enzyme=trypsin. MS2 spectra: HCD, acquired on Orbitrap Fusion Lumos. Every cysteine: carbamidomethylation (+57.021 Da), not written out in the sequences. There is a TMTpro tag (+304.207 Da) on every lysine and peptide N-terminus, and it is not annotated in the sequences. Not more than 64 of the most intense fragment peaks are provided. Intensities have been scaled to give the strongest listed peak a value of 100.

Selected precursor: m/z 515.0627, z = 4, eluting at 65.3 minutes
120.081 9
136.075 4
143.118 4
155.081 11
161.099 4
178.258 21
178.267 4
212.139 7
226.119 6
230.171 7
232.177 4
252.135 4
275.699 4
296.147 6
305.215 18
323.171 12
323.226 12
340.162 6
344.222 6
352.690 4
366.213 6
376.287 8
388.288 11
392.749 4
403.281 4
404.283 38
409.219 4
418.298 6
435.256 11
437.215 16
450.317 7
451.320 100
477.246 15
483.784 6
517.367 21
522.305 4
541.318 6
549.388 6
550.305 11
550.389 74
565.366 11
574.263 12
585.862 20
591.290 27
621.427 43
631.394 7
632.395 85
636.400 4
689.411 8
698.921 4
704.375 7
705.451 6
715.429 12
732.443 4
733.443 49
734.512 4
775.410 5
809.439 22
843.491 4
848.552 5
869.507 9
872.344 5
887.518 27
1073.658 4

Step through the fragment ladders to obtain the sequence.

The 4+ precursor ion, m/z 515.0627, has neutral mass 2056.222 Da.

y series from the C-terminal end, starting value H2O + H+ (19.018):
y1 451.320: +432.302 = K(+304.21)
y2 550.389: +99.069 = V
y3 621.427: +71.038 = A
y4 734.512: +113.085 = L/I
y5 848.552: +114.040 = N
y7 1073.658: +225.106 = a gap that may be P + Q (this step gives no order)
From the end of the y ladder to the whole peptide (MH+): 983.57 = a gap of unknown composition

b series read N-terminus first; origin at a proton (1.007):
b1 404.283: +403.276 = V with the terminal +304.21
b2 517.367: +113.084 = L/I
b3 632.395: +115.028 = D
b4 733.443: +101.048 = T
b6 887.518: +154.075 = a gap that may be G + P (this step gives no order)

Joining the ladders at b 887.518 and y 1073.658: 97.06 = P

Result: VLDT[154.075 Da]P[225.106 Da]NLAVK, incomplete where a mass is shown. L = Leu or Ile.

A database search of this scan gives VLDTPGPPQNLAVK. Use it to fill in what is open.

154.075 Da is PG, whose residues add up to 154.074.
225.106 Da is PQ, whose residues add up to 225.111.
Calculated mass 2056.218 Da; observed 2056.222 Da.

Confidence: 99%
Marked peaks: internal PG = 155.081, internal PQ = 226.119, internal PGP = 252.135, y2++ = 275.699, whole tag = 305.215, internal PPQ = 323.171, internal PQN = 340.162, a1 = 376.287, b1 = 404.283, internal PPQN = 437.215, y1 = 451.320, internal PGPPQ = 477.246, b2 = 517.367, y2 = 550.389, y8++ = 585.862, internal PGPPQN = 591.290, y3 = 621.427, b3 = 632.395, a4 = 705.451, b4-H2O = 715.429, b4 = 733.443, y4 = 734.512, y5 = 848.552, b6-H2O = 869.507, b6 = 887.518, y7 = 1073.658